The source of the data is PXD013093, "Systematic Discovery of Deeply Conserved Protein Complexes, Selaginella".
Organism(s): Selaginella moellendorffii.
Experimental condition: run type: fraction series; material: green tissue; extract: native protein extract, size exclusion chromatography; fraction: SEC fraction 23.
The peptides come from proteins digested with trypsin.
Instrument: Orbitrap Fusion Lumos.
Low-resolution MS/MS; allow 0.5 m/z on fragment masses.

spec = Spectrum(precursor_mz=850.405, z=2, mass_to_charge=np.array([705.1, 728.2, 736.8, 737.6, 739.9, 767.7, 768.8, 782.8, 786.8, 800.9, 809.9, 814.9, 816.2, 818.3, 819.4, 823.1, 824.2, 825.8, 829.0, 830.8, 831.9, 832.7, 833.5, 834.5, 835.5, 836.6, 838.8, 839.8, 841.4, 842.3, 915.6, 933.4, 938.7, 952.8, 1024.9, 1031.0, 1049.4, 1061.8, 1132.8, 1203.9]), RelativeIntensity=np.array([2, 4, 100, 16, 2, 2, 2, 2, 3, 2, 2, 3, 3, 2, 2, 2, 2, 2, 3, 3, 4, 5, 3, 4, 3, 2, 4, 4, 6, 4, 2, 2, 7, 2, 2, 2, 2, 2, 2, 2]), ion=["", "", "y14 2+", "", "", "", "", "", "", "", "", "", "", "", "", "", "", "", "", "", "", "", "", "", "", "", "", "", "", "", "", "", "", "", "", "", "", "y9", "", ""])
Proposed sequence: EVPGNAAM(+15.99)FGSYEAIK
Est. probability: 0.90
Other possibilities: n/a
Mods: oxidation on M8 | Calculated mass: 1698.7923 Da | Intensity explained: 47% | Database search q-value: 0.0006 | Residues whose order the peaks leave open: E1-V2, P3-A7, M8-K16